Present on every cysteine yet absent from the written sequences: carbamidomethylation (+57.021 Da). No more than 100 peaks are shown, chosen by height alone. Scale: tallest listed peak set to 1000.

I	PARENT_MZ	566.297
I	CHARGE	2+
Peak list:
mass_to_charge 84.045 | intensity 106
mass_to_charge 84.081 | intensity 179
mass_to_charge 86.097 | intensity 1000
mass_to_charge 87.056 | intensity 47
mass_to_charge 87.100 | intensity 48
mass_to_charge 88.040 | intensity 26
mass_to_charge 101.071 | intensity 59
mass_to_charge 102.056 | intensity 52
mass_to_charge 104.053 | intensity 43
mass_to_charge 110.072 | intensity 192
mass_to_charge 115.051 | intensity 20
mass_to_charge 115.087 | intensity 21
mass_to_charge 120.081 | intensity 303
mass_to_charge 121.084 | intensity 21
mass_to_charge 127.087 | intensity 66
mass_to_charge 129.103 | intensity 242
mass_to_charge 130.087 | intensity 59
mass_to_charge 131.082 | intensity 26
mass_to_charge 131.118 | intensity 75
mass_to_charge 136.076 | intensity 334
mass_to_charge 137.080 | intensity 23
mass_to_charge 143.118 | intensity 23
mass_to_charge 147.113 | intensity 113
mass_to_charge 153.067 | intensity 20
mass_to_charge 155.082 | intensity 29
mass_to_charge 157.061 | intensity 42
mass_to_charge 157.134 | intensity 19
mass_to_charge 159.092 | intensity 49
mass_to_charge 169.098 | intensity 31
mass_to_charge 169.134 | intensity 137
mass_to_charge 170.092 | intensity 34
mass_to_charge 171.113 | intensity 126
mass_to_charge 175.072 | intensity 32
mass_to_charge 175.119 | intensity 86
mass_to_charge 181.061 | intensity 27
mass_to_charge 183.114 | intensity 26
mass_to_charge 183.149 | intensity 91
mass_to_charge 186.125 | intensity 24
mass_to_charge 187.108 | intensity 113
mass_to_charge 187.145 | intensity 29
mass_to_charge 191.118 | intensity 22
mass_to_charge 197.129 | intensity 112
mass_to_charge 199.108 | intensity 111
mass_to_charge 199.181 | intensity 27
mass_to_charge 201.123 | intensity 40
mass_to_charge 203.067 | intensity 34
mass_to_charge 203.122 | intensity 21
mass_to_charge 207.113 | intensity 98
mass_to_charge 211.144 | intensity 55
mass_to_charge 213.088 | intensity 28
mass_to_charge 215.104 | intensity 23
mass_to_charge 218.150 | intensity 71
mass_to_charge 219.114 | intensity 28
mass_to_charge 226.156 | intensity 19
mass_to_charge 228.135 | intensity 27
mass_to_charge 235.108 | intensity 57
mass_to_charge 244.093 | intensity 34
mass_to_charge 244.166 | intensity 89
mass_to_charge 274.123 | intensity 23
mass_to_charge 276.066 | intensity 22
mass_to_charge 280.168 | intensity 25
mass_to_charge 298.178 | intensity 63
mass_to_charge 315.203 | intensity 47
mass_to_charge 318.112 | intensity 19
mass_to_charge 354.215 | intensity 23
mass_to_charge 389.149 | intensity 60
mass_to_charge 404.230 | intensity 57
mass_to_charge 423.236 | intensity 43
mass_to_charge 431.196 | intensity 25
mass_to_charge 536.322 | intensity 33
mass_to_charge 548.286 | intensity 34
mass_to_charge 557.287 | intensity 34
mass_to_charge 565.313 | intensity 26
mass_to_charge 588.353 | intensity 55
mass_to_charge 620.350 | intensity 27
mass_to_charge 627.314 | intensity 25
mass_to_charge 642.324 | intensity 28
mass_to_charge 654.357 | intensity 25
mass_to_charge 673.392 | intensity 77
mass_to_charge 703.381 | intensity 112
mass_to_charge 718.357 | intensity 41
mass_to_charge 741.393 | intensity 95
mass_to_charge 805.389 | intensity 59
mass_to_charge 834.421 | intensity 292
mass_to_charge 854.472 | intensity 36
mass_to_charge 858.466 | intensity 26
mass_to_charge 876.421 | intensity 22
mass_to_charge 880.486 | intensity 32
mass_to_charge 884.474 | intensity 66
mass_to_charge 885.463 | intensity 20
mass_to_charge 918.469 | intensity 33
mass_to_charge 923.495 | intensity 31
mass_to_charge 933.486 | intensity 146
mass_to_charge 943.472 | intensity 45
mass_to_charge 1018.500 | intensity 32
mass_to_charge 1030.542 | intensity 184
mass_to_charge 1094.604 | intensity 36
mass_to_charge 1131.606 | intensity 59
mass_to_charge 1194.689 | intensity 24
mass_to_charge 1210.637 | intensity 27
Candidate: TPVMDALWAK (99%)
Modified residues: none
Chemical formula: C52H82N12O14S
Share of listed intensity explained: 44%
Cleavages seen: 8 of 9
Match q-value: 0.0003
Peaks accounted for:
y1	147.11
y2	218.15
y3	404.23
y5	588.35
y6	703.38
y7	834.42
y8	933.49
y9	1030.54
b2	199.11
b3	298.18
y1-H2O	129.10
y1-NH3	130.09
y2-NH3	201.12
b3-H2O	280.17
a2	171.11
prec-H2O++	557.29
internal-MDA	318.11
internal-MDAL	431.20
internal-PVMDAL	627.31
Imm-K-NH3	84.08
Imm-L/I	86.10
Imm-D	88.04
Imm-M	104.05
Imm-W	159.09
Imm-L/I isotope	87.10

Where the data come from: Species of origin: Enterobacter cloacae. Experimental condition: strain: ATCC 23355; material: cell lysate; extract: streptavidin enrichment of click-labelled proteins. The proteins underwent trypsin digestion. Spectra were acquired on Q Exactive Plus. These are deconvoluted peaks, so an ion of higher charge, the precursor included, can appear at its 1+ m/z.